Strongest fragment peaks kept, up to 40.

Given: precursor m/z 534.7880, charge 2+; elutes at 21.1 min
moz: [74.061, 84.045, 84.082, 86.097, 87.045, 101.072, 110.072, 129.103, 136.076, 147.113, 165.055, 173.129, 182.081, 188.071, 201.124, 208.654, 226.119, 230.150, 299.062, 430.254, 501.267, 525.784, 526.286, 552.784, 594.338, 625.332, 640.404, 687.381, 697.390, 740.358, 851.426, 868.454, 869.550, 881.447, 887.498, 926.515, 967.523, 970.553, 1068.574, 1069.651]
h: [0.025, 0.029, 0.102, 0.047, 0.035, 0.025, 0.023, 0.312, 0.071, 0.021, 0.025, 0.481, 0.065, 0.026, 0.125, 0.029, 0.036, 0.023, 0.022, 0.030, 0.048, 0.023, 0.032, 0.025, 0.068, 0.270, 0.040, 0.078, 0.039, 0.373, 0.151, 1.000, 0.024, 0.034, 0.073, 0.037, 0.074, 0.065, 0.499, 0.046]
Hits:
#1 TVKDSRTVY, probability 0.99
Modifications: none
Monoisotopic mass: 1067.5611 Da
Mass error: +0.3 ppm
Intensity explained: 75%
Cleavages seen: 6 of 8
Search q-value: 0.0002
Source protein: T-complex protein 1 subunit beta (CCT2, P78371)
Precursor neutral mass: 1067.561 Da
Order not fixed by the main ion series: S5-R6, T7-V8
Marked peaks: 182.081 y1, 625.332 y5, 740.358 y6, 868.454 y7, 967.523 y8, 201.124 b2, 687.381 b6, 887.498 b8, 851.426 y7-NH3, 74.061 a1, 173.129 a2, 525.784 p-H2O²⁺, 1068.574 p, 84.082 K-NH3 immonium, 136.076 Y immonium

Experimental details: Species: Homo sapiens. Sample details: material: ovarian tumor tissue; clinical group: high-grade serous ovarian carcinoma; extract: MHC class I immunoprecipitated peptides (W6/32). The analysis was done without digesting the sample with a protease. These spectra were measured on Q Exactive HF.